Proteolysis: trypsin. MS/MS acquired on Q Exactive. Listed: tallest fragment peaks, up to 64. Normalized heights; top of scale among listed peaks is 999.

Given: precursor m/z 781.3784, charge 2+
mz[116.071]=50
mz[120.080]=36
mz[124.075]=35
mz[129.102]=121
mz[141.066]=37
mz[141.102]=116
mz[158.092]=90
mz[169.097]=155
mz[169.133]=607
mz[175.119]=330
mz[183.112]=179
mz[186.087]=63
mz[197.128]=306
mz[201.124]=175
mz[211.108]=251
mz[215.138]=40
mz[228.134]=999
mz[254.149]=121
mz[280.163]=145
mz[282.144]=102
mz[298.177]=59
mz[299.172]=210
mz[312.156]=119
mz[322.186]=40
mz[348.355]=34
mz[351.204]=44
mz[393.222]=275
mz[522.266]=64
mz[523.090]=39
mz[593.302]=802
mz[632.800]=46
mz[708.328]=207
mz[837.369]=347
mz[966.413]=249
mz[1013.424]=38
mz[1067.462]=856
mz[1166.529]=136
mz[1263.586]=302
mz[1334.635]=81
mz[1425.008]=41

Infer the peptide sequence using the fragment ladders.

For the precursor at m/z 781.3784 in charge state 2+, the neutral mass is 1560.742 Da.

The y-ion series, read from the C-terminus, with a start of 19.018 (water plus a proton):
y1 175.119: +156.101 = R
y2 322.186: +147.067 = F
y3 393.222: +71.036 = A
y4 522.266: +129.044 = E
y5 593.302: +71.036 = A
y6 708.328: +115.026 = D
y7 837.369: +129.041 = E
y8 966.413: +129.044 = E
y9 1067.462: +101.049 = T
y10 1166.529: +99.067 = V
y11 1263.586: +97.057 = P
Difference between MH+ and the last y ion: 298.16 = a gap of unknown composition

b ladder from the N-terminus, baseline proton = 1.007:
b2 228.134: +227.127 = a gap, perhaps A + R, or L/I + N, or Q + V
b3 299.172: +71.038 = A

Sequence with mass gaps: [227.127]APVTEEDAEAFR.

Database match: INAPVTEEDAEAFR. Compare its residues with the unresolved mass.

227.127: IN, 227.127 by calculation
Its calculated mass is 1560.742 Da, and the precursor gives 1560.742.

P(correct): 99%
Labelled peaks: 120.080 immonium F | 141.102 int. AP-CO | 158.092 y1-NH3 | 169.097 int. AP | 169.133 int. PV-CO | 175.119 y1 | 183.112 int. VT-H2O | 186.087 int. NA | 197.128 int. PV | 201.124 int. VT | 211.108 b2-NH3 | 228.134 b2 | 280.163 int. PVT-H2O | 282.144 b3-NH3 | 298.177 int. PVT | 299.172 b3 | 322.186 y2 | 393.222 y3 | 522.266 y4 | 593.302 y5 | 708.328 y6 | 837.369 y7 | 966.413 y8 | 1067.462 y9 | 1166.529 y10 | 1263.586 y11